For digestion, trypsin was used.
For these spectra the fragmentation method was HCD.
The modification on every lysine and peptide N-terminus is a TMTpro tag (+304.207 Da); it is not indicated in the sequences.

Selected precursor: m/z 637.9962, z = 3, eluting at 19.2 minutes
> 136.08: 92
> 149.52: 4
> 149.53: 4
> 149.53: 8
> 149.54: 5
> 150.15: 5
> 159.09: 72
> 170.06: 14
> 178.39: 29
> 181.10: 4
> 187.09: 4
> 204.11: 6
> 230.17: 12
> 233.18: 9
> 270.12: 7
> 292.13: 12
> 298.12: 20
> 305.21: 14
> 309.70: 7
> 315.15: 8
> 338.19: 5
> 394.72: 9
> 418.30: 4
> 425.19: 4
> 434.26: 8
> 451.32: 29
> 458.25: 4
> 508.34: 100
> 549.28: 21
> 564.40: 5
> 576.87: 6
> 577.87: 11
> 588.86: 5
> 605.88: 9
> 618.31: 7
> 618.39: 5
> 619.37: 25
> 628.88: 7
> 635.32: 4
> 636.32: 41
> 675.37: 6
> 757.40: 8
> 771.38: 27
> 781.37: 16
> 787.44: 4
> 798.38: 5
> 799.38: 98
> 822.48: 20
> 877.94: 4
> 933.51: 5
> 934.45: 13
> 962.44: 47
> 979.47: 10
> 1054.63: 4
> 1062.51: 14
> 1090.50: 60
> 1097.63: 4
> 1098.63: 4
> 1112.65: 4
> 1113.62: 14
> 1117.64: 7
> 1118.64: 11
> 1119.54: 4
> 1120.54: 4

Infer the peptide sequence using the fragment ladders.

The precursor is at m/z 637.9962, its charge is 3+, and its neutral mass is 1910.967 Da.

Here is the y series, read from the C-terminus and starting from water plus a proton (19.018):
y1 451.32: +432.30 = K(+304.21)
y2 508.34: +57.02 = G
y4 822.48: +314.14 = possibly Q + W (order not shown)
What remains between the final y ion and the whole peptide (MH+)? 1089.49 = residues not identified by this step

In the b series, reading runs from the N-terminus and begins at a proton (1.007):
b1 434.26: +433.25 = E with the terminal +304.21
b2 549.28: +115.02 = D
b3 636.32: +87.04 = S
b4 799.38: +163.06 = Y
b5 962.44: +163.06 = Y
b6 1090.50: +128.06 = Q

Combined: EDSYYQ<gap 314.14>GK. These steps give only the mass of each gap.

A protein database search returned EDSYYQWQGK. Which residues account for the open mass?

314.14 Da is WQ, whose residues add up to 314.138.
Total: 1910.966 Da calculated, 1910.967 Da from the precursor.

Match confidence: 0.99
Peak labels: 508.34 y2 | 799.38 b4 | 136.08 imm. Y | 159.09 imm. W | 1090.50 b6 | 962.44 b5 | 636.32 b3 | 451.32 y1 | 771.38 a4 | 619.37 y3-NH3 | 549.28 b2 | 822.48 y4 | 781.37 b4-H2O | 305.21 tag ion | 1062.51 a6 | 934.45 a5 | 292.13 internal YQ | 434.26 b1 | 315.15 internal QW | 618.31 b3-H2O | 618.39 y3-H2O | 933.51 y5-NH3